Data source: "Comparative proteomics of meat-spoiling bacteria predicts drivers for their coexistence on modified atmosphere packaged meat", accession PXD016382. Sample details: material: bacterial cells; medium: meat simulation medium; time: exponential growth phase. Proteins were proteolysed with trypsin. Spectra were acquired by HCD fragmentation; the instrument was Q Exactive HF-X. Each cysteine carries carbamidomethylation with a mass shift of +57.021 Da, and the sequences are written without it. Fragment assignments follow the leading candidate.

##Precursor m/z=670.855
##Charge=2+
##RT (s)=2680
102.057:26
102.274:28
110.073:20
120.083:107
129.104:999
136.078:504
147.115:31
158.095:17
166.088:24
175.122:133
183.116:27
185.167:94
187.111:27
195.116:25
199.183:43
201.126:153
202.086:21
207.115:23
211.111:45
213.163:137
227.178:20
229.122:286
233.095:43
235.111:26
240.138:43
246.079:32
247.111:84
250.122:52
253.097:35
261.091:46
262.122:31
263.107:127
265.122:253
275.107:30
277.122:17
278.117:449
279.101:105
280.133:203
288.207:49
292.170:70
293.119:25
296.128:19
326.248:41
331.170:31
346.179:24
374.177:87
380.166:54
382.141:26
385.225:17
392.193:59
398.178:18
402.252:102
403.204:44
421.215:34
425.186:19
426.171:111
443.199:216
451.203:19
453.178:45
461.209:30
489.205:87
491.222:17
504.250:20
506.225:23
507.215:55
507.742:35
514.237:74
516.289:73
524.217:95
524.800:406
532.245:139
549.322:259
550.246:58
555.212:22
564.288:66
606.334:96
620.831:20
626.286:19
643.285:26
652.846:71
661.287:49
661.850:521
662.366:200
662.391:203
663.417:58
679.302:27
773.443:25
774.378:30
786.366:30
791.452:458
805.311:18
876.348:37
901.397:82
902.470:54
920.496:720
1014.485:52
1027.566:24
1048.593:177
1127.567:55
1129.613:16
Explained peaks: y1 175.122; y2 288.207; y3 402.252; y4 549.322; y6 791.452; y7 920.496; y8 1048.593; y8^2 524.800; y9^2 606.334; b2 293.119; b3 421.215; b5 679.302; y1-17 158.095; y3-17 385.225; y6-18 773.443; y8-17^2 516.289; b2-18 275.107; b3-18 403.204; b4-18 532.245; b5-18 661.287; b6-18 774.378; a1 102.057; a2 265.122; p-18^2 661.850; internal-FN 262.122; internal-YK 292.170; internal-ELFN 504.250; F immonium 120.083; Y immonium 136.078
ID: EYKEELFNLR, 0.99
Modified residues: none | Molecular formula: C61H93N15O19 | Calculated mass: 1339.6772 Da | Matched intensity: 44% | Bond coverage: 9 of 9 | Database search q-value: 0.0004 | Precursor neutral mass: 1339.695 Da | Order taken from the database: none
Probably co-isolated: VLLIDDHEMVR/2 at m/z 670.36, with b2 213.163; b3 326.248; y6 786.366; y7 901.397; y8 1014.485; y9 1127.567